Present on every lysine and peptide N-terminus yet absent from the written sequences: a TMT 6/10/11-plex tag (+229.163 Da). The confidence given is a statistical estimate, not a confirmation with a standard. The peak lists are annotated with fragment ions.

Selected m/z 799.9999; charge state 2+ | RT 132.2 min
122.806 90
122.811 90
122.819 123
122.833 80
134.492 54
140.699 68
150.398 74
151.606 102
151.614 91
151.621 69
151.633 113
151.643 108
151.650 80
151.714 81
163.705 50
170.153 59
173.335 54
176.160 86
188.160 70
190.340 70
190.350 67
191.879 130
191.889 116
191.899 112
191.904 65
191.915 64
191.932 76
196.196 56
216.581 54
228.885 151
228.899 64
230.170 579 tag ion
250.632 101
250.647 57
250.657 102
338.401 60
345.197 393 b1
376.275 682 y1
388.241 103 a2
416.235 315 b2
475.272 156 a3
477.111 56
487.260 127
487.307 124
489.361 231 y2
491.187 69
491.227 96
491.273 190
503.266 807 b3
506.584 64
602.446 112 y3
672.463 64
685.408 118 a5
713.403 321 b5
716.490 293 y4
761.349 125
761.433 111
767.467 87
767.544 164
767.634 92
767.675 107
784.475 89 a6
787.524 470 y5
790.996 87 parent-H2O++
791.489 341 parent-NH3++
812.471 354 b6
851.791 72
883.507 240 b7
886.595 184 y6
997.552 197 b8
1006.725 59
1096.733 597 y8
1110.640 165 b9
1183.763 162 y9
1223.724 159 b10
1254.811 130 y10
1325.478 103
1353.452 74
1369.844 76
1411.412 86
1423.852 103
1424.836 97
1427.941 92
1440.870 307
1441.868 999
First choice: DASPLVANLLK (confidence 0.99)
Modifications: only the fixed ones; Calculated monoisotopic mass: 1597.9809 Da; Mass error: +2.7 ppm; Cleavages seen: 9 of 10; Organism: Lacticaseibacillus rhamnosus; Neutral mass: 1597.985 Da; Residues the ladder does not order: P4-L5

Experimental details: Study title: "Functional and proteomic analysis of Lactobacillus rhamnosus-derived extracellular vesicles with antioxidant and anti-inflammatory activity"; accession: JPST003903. Sample origin: Lacticaseibacillus rhamnosus. The sample: strain: BS-Pro-8 (KCTC 15876BP); material: bacterial vesicles (extracellular vesicles and cell-derived vesicles, pooled); method: TMT 6-plex, nano-LC C18, Orbitrap Exploris 480; tmt channels: extracellular vesicles and cell-derived vesicles. Protein digestion was performed with trypsin. The spectra were recorded with HCD fragmentation.